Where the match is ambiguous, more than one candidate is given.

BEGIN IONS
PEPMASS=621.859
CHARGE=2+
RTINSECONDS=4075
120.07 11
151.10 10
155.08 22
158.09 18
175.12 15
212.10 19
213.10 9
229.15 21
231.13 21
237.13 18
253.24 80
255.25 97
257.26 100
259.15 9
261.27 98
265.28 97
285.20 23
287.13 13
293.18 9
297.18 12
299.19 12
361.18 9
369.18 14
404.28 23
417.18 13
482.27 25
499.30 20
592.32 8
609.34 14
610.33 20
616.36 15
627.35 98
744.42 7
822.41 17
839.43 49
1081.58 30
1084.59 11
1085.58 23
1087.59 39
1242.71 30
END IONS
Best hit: [TMTpro]-VPDQPGGLR
How sure: almost certain
Could also be: none found
Modifications: a TMTpro tag on the N-terminus
Formula: C48[13C]7H92N14[15N]2O16
Calculated monoisotopic mass: 1241.7053 Da
Bond coverage: 4 of 8
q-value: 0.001
Source protein: Prolactin regulatory element-binding protein (Preb, G3GXS8)
Position in protein: 255-263
Peak annotations:
627.35  y6
839.43  y8
1242.71  precursor
482.27  y5-NH3
404.28  b1
499.30  y5
610.33  y6-NH3
212.10  internal PGG
158.09  y1-NH3
822.41  y8-NH3
616.36  b3
175.12  y1
744.42  b4

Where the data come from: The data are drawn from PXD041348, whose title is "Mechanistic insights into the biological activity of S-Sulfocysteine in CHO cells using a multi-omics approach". Species sampled: Cricetulus griseus. Proteolysis was carried out with trypsin. MS used: timsTOF Pro.